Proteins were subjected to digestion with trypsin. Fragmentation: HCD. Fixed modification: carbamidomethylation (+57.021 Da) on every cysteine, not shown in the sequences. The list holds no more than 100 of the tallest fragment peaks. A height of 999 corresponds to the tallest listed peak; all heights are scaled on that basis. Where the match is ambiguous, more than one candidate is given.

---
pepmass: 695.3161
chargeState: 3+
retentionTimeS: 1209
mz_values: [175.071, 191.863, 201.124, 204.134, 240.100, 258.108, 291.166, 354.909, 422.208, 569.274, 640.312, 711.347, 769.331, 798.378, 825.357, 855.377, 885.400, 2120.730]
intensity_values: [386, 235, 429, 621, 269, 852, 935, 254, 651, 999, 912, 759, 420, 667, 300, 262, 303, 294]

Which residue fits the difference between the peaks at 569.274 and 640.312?
Peak-to-peak difference 71.038; matches alanine (A), residue mass 71.037.

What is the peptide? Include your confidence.
SSTVATHGSQENSSAAFMSGK (0.99)

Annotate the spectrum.
b(2) (175.071); int(TV) (201.124); y(2) (204.134); b(3)-18 (258.108); y(3) (291.166); y(4) (422.208); y(5) (569.274); y(6) (640.312); y(7) (711.347); y(15)^2 (769.331); y(8) (798.378); y(17)^2 (855.377); y(9) (885.400)